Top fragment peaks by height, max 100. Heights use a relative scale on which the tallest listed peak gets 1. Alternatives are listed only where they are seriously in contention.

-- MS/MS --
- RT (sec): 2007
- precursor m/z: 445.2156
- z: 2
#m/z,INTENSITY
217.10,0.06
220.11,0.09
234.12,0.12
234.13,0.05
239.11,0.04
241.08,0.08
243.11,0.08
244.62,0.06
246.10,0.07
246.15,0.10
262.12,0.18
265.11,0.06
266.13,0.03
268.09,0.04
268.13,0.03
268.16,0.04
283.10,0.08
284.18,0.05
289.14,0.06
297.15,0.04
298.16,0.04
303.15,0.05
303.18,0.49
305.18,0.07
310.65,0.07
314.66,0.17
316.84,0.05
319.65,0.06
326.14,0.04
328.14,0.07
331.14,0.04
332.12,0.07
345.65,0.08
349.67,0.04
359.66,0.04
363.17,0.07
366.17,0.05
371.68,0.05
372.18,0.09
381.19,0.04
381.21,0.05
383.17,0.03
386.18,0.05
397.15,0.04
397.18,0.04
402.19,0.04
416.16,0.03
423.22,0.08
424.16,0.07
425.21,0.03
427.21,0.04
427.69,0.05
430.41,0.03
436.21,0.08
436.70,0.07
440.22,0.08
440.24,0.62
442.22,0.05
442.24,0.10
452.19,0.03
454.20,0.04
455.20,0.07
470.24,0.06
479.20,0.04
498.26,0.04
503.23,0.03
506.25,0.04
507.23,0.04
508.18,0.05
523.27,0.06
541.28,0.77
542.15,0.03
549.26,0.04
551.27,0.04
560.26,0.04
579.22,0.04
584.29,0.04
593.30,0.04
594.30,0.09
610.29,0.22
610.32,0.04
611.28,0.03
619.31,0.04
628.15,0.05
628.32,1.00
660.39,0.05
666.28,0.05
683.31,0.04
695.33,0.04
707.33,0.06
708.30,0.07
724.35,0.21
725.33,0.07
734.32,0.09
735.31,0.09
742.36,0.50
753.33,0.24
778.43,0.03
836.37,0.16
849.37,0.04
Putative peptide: FNSTHGAR
Confidence: firm, 99%
Chemical formula: C37H56N14O12 | Calculated monoisotopic mass: 888.4202 Da | Explained intensity: 52% | Backbone bonds with an ion: 5 of 7 | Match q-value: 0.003 | Source protein: DNA-directed RNA polymerase subunit beta' (rpoC, Q9AAU1)
Fragment matches: a2 (234.13) | int(TH) (239.11) | b2 (262.12) | y3 (303.18) | y6++ (314.66) | int(STH) (326.14) | b3-H2O (331.14) | b3-NH3 (332.12) | y7-NH3++ (363.17) | y7++ (371.68) | y4-NH3 (423.22) | parent-H2O++ (436.21) | parent-NH3++ (436.70) | y4 (440.24) | y5-H2O (523.27) | y5 (541.28) | y6-H2O (610.29) | y6-NH3 (611.28) | y6 (628.32) | y7-H2O (724.35) | y7-NH3 (725.33) | y7 (742.36)

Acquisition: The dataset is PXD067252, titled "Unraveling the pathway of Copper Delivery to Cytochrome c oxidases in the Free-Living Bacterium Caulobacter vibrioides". Sample: Caulobacter vibrioides NA1000. Experimental condition: strain: NA1000; material: whole cells. Digest: trypsin. Note that the instrument was timsTOF Pro.